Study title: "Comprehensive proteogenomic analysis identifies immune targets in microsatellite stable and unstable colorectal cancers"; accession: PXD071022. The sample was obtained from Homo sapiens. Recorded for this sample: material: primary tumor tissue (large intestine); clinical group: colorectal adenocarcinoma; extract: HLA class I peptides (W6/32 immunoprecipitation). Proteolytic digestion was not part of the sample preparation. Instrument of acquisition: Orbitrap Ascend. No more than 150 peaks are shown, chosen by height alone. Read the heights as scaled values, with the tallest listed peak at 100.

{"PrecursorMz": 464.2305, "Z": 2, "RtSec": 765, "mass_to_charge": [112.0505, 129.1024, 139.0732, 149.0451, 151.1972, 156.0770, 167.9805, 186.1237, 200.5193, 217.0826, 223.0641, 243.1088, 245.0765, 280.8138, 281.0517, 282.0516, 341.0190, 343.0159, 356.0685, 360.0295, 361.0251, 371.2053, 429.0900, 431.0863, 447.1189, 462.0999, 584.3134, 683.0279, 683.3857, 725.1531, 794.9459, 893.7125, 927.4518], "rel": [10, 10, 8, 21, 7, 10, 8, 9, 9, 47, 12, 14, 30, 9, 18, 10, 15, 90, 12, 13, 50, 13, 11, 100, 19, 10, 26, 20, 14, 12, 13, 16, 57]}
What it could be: {"DEVNVKSH": 0.99}
PTMs: none | Molecular formula: C38H62N12O15 | Monoisotopic mass: 926.4458 Da | Mass error: +0.7 ppm
Fragment assignments:
156.0770: y1
243.1088: y2
371.2053: y3
584.3134: y5
683.3857: y6
245.0765: b2
217.0826: a2
927.4518: prec